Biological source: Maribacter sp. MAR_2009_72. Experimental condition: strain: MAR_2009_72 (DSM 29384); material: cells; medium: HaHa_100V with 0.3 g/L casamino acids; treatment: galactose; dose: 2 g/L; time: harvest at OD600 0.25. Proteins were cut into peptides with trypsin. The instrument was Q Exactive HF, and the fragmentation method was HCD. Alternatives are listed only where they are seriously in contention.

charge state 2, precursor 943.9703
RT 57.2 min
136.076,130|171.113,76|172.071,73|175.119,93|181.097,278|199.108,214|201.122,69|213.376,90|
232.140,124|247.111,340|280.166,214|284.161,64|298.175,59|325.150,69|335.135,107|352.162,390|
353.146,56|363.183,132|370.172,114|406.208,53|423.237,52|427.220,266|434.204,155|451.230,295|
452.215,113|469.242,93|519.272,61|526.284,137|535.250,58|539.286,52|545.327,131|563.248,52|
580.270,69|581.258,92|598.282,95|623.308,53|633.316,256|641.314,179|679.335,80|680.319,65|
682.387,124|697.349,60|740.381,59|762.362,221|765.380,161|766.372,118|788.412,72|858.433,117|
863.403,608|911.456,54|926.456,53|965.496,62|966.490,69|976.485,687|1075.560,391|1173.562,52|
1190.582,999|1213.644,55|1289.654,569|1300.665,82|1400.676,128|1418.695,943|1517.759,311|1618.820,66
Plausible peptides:
1. GNPTVEVDVITENGVMGR [99%]
Modifications: none; Calculated mass: 1885.9204 Da; Bond coverage: 15 of 17; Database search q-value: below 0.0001; Source protein: Enolase (eno, A0A223V1V9); Neutral mass: 1885.926 Da; Residues whose order the peaks leave open: G1-N2, G14-V15
Peaks accounted for:
* 1190.582 = y11
* 1418.695 = y13
* 976.485 = y9
* 863.403 = y8
* 1289.654 = y12
* 1075.560 = y10
* 352.162 = b4-H2O
* 1517.759 = y14
* 451.230 = b5-H2O
* 181.097 = int PT-H2O
* 427.220 = int PTVE
* 633.316 = y6
* 762.362 = y7
* 280.166 = int PTV-H2O
* 199.108 = int PT
* 641.314 = int PTVEVD
* 526.284 = int PTVEV
* 363.183 = y3
* 1400.676 = y13-H2O
* 232.140 = y2
* 858.433 = y16++
* 370.172 = b4
* 452.215 = b5-NH3
* 598.282 = b6
* 175.119 = y1
* 469.242 = b5
* 581.258 = b6-NH3
* 679.335 = b7-H2O
* 171.113 = int PT-CO
* 172.071 = b2
* 201.122 = int TV
* 580.270 = b6-H2O
* 1618.820 = y15
* 680.319 = b7-NH3
* 519.272 = y5
* 697.349 = b7
* 298.175 = int PTV
* 353.146 = b4-NH3
* 911.456 = b9
* 1173.562 = y11-NH3